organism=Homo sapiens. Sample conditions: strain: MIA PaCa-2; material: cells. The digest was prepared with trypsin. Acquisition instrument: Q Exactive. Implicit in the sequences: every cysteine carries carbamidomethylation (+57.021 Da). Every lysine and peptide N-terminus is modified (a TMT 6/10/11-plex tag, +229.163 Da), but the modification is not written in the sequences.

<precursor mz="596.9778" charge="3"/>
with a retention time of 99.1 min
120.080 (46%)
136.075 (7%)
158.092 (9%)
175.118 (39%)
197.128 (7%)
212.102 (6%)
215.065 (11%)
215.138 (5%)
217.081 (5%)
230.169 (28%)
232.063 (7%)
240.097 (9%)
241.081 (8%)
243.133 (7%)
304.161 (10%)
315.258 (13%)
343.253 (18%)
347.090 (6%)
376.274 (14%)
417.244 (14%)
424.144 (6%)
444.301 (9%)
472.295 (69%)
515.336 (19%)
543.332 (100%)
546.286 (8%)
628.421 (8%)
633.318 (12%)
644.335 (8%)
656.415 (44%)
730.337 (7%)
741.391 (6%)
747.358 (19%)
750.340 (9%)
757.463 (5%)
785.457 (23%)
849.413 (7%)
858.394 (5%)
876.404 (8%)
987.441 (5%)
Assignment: IEALEQENSELER
Match confidence: firm
Other candidates: n/a
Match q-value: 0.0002 | Species: Homo sapiens | Neutral mass: 1787.912 Da
Ions assigned:
158.09 → y1-NH3
175.12 → y1
215.14 → int LE-CO
217.08 → int SE
230.17 → tag ion
243.13 → int LE
304.16 → y2
315.26 → a1
343.25 → b1
417.24 → y3
444.30 → a2
472.30 → b2
515.34 → a3
543.33 → b3
546.29 → y4
628.42 → a4
633.32 → y5
656.42 → b4
730.34 → y6-NH3
747.36 → y6
757.46 → a5
785.46 → b5
858.39 → y7-H2O
876.40 → y7
987.44 → y8-NH3